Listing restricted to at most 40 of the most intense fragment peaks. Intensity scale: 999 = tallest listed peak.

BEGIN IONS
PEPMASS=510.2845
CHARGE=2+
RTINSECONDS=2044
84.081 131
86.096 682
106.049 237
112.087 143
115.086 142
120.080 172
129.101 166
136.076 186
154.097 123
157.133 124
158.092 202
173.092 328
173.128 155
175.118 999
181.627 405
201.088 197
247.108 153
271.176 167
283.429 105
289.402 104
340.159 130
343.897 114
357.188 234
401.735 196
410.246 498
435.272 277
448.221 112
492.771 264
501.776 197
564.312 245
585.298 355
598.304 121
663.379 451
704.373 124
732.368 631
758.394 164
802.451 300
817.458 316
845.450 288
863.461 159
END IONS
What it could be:
1. AERVEFIR (99%)
Mods: none
Calculated mass: 1018.5560 Da
Matched intensity: 71%
Bonds covered: 6 of 7
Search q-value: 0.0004
Protein: ATP synthase protein MI25 (ATP4, Q04613)
Position in protein: 170-177
Species: Arabidopsis thaliana
Residues the ladder does not order: A1-E2
What each peak is: y1+ (175.118), y3+ (435.272), y4+ (564.312), y5+ (663.379), y6++ (410.246), b2+ (201.088), b3+ (357.188), b5+ (585.298), b6+ (732.368), b7+ (845.450), y1-NH3+ (158.092), y2-NH3+ (271.176), y6-NH3+ (802.451), y6-NH3++ (401.735), b3-NH3+ (340.159), a2+ (173.092), a6+ (704.373), a7+ (817.458), precursor-NH3++ (501.776), imm(L/I) (86.096), imm(R-NH3) (112.087), imm(F) (120.080)

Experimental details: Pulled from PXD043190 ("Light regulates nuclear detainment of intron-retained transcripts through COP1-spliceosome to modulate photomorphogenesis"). Taxonomy: Arabidopsis thaliana. Sample conditions: genotype: DCS1 overexpression (YFP tag); treatment: immunoprecipitation bait DCS1 (YFP tag). Digest: trypsin. MS instrument: Orbitrap Fusion | fragmentation: HCD.